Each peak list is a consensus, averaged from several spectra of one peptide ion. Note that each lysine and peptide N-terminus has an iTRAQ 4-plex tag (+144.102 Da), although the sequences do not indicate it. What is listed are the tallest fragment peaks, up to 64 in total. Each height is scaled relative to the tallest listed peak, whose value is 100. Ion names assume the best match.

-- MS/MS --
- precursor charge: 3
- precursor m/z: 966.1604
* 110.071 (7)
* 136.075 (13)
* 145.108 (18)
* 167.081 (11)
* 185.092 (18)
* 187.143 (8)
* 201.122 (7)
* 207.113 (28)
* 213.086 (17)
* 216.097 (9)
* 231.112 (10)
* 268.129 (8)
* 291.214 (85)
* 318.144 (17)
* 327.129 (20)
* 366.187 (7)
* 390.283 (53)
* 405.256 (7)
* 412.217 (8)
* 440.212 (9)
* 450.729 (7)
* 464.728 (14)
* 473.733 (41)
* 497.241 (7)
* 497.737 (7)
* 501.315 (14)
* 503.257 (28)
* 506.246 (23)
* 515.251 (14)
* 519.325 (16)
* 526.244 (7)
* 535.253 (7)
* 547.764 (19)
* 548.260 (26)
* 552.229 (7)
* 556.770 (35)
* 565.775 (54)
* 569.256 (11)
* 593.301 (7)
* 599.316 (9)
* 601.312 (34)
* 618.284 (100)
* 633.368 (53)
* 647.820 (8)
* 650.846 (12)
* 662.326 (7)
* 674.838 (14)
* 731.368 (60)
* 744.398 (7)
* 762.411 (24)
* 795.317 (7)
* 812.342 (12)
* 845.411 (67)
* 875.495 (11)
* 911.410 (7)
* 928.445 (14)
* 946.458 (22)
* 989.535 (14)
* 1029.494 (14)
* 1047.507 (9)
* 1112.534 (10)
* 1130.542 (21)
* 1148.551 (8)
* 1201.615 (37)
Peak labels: b5 618.28, y1 291.21, b7 845.41, b6 731.37, y4 633.37, y2 390.28, y9 1201.62, y9++ 601.31, b4 503.26, y5 762.41, b8 946.46, b10-H2O 1130.54, internal PDN 327.13, internal PD-CO 185.09, tag ion 145.11, internal PD 213.09, y3 519.33, y7 989.54, b8-H2O 928.45, b9-H2O 1029.49, y3-H2O 501.32, y10++ 650.85, y6 875.50, internal PDNLE 569.26, internal NT 216.10, internal PDNL 440.21, b9 1047.51, b10 1148.55, y5-H2O 744.40, internal IS 201.12
Proposed sequence: VGSDDLNTTTISFTVPDNLENEVK
Reliability: secure
Formula: C119[13C]6H202N30[15N]2O46
Calculated monoisotopic mass: 2895.4593 Da
Protein match: Serine-repeat antigen protein 6 (SERA6, Q9TY96)
Residues: 68-91

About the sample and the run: Organism(s): Plasmodium falciparum. The fragmentation method was HCD.